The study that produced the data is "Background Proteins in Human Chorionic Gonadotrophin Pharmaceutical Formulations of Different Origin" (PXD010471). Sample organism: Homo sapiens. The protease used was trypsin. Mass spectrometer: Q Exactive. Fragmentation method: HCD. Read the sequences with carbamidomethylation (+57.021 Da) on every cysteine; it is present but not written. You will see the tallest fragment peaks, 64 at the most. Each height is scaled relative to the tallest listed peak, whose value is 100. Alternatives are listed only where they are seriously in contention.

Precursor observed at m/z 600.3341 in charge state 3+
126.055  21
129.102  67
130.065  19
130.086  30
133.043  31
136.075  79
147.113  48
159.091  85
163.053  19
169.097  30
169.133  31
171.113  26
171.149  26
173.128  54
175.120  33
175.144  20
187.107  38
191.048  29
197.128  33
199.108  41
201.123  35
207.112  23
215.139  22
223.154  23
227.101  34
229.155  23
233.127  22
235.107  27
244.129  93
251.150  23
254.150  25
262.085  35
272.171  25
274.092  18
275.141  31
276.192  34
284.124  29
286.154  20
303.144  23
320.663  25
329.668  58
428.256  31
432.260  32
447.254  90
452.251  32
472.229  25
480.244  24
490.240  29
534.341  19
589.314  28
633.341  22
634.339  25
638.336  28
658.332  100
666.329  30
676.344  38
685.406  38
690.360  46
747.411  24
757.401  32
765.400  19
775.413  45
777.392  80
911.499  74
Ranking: {"HGPPTVSVLPEGPVWVK": "99%"}
PTMs: none; Monoisotopic mass: 1797.9778 Da; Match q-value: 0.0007; Protein match: Basement membrane-specific heparan sulfate proteoglycan core protein (HSPG2, P98160); Taxon: Homo sapiens; Measured neutral mass: 1797.980 Da; Termini: one end was not made by the enzyme
Peak assignments:
y_1-18	129.102
y_1-17	130.086
y_1	147.113
imm W	159.091
y_2-17	229.155
internal GPV	254.150
internal PEG	284.124
b_6-18^2	286.154
b_7-18^2	329.668
y_3	432.260
y_8-18^2	447.254
b_5-18	472.229
internal PEGPV	480.244
b_5	490.240
b_6	589.314
b_7-18	658.332
internal PEGPVW	666.329
b_7	676.344
y_6	685.406
a_8	747.411
b_8-18	757.401
b_8	775.413
y_8	911.499